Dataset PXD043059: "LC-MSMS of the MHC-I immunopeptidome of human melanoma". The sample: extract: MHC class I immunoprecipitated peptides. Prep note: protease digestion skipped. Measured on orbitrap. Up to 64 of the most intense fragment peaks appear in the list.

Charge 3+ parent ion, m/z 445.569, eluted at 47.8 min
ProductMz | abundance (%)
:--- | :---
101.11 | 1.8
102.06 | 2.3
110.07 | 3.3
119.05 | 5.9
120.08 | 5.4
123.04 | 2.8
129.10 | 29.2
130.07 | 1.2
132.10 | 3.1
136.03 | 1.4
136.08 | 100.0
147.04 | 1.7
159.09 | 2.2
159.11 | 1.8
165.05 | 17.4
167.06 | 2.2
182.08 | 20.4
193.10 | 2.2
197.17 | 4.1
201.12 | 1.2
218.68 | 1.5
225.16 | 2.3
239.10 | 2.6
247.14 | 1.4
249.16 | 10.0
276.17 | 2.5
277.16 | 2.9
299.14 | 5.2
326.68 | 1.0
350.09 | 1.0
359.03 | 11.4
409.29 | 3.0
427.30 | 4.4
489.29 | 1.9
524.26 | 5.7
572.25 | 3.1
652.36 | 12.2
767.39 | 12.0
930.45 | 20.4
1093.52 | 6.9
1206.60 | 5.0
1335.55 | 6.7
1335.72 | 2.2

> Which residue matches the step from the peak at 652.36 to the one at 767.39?
Subtraction gives 115.03, which matches the residue mass of aspartate (D) (115.03).

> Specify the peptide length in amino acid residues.
The peptide has 9 residues.

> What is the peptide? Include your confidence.
  KLYYDKRWY: high

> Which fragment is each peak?
* 101.11 = a1
* 136.08 = imm. Y
* 159.09 = imm. W
* 182.08 = y1
* 225.16 = b2-NH3
* 249.16 = int LY-CO
* 277.16 = int LY
* 326.68 = y4++
* 524.26 = y3
* 652.36 = y4
* 767.39 = y5
* 930.45 = y6
* 1206.60 = y8

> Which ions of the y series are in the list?
y1, y3, y4, y5, y6 and y8.

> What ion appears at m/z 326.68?
The m/z 326.68 peak is y4++, meaning the last 4 residues (KRWY), charge 2+.

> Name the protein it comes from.
Sin3 histone deacetylase corepressor complex component SDS3 (SUDS3, Q9H7L9), residues 261 to 269.